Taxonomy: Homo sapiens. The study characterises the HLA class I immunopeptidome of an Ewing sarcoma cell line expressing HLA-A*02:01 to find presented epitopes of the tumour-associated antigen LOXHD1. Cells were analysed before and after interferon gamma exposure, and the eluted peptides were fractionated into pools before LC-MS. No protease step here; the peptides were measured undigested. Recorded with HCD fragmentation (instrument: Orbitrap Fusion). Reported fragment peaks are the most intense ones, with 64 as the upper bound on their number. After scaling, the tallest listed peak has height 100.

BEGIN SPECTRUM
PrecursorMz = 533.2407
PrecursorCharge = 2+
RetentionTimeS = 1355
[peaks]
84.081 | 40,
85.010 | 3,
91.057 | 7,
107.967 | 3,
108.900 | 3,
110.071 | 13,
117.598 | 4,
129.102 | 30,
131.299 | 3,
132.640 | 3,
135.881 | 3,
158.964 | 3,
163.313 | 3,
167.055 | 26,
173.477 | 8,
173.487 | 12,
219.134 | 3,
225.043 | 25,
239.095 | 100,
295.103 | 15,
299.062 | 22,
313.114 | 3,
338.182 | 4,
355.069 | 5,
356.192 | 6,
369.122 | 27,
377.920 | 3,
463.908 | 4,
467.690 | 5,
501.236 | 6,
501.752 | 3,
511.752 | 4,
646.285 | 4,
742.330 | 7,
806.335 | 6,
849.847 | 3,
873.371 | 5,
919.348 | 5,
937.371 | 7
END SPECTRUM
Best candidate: KMSSEM[Oxidation]HSL
Confidence in the match: strong
Mods: oxidation on M6
Theoretical neutral mass: 1064.4631 Da
Bond coverage: 5 of 8
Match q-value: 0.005
From protein: ORC ubiquitin ligase 1 (OBI1, Q5W0B1)
Taxon: Homo sapiens
Precursor neutral mass: 1064.467 Da
Fragment ions: 219.134 y2 | 356.192 y3 | 806.335 y7 | 937.371 y8 | 467.690 b8 2+ | 338.182 y3-H2O | 873.371 y8-CH4SO | 646.285 b6-CH4SO | 501.236 precursor-CH4SO 2+ | 84.081 immonium K-NH3 | 110.071 immonium H